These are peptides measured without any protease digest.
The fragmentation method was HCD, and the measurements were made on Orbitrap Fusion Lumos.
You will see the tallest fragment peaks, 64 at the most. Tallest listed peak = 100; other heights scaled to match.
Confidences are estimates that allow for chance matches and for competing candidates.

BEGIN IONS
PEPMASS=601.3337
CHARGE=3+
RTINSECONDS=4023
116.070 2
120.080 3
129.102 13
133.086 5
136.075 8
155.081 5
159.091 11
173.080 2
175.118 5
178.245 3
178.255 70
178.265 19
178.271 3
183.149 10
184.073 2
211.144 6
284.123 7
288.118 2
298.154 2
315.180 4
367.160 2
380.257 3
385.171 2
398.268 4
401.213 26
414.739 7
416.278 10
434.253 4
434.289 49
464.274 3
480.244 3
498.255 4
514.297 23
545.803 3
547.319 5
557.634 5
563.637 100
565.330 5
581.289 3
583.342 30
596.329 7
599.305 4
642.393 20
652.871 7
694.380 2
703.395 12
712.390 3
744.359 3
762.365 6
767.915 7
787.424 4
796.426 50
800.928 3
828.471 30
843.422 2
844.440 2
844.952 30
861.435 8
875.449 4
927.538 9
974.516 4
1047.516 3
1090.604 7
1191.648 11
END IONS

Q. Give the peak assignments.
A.
imm. Y: 136.075
int(PG): 155.081
imm. W: 159.091
y1: 175.118
a2: 183.149
b2: 211.144
int(PGE): 284.123
int(GET): 288.118
int(WK): 315.180
int(PGET): 385.171
y3: 401.213
y6(2+): 414.739
y7(2+): 464.274
b5-H2O: 480.244
b5: 498.255
y4: 514.297
y8(2+): 545.803
y14(3+): 563.637
y9(2+): 596.329
int(PGETLT): 599.305
y5: 642.393
y10(2+): 652.871
b7-H2O: 694.380
y11(2+): 703.395
b7: 712.390
y12(2+): 767.915
y13-H2O(2+): 787.424
y13(2+): 796.426
y6: 828.471
y14(2+): 844.952
b8: 875.449
y7: 927.538
b9: 974.516
y8: 1090.604
y9: 1191.648

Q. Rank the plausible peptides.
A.
1. LPGETLTYVWKIPER, confident, 99%